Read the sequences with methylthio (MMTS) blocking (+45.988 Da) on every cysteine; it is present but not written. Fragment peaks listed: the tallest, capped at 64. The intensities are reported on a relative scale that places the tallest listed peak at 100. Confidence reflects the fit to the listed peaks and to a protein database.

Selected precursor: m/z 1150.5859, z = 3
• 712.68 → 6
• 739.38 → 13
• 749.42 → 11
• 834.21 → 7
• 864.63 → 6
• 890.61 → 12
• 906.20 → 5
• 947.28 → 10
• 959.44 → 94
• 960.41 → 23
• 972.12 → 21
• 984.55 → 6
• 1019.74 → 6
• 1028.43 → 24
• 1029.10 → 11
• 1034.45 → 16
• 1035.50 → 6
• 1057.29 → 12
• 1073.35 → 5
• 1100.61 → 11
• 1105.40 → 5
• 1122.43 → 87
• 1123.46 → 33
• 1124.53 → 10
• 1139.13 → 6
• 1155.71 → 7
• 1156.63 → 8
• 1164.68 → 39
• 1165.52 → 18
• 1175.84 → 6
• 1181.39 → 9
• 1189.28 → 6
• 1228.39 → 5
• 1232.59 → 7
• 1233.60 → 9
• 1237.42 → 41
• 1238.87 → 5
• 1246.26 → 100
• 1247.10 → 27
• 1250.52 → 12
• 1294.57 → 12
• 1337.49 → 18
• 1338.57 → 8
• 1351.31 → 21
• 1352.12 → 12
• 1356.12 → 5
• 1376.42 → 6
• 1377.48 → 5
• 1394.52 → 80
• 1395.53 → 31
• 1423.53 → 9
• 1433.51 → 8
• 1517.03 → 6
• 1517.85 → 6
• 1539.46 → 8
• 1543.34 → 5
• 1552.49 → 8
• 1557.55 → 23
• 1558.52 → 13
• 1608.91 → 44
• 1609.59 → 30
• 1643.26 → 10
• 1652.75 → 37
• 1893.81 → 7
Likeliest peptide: AAIRDPDPVVFLENELLYGSQYPISDEALSK 99%
Theoretical neutral mass: 3448.7402 Da
Matched intensity: 72%
Neutral mass: 3448.736 Da
Residues whose order the peaks leave open: A1-D7, P8-V10, L12-E13, N14-L16, P23-I24, S25-L29
Assigned peaks: y7 at 749.42, y9 at 959.44, y10 at 1122.43, y11 at 1250.52, y12 at 1337.49, y13 at 1394.52, y14 at 1557.55, y24²⁺ at 1356.12, b7 at 739.38, b10 at 1034.45, b11 at 1181.39, b13 at 1423.53, b16²⁺ at 890.61, b17²⁺ at 947.28, b18²⁺ at 1028.43, b19²⁺ at 1057.29, b20²⁺ at 1100.61, b21²⁺ at 1164.68, b22²⁺ at 1246.26, b24²⁺ at 1351.31, b29²⁺ at 1608.91, b30²⁺ at 1652.75, y10-NH3 at 1105.40, y11-H2O at 1232.59, b30-H2O²⁺ at 1643.26, b12 or b23²⁺ at 1294.57, y9 13C at 960.41, b10 13C at 1035.50, y10 13C at 1123.46, y12 13C at 1338.57, y13 13C at 1395.53, y14 13C at 1558.52

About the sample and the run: Source organism: Bemisia tabaci. Sample conditions: material: whole adult insects; medium: cotton seedlings. The protease used was trypsin. Instrument = LTQ Orbitrap Velos. Fragment masses are of low resolution, good to about 0.5 m/z.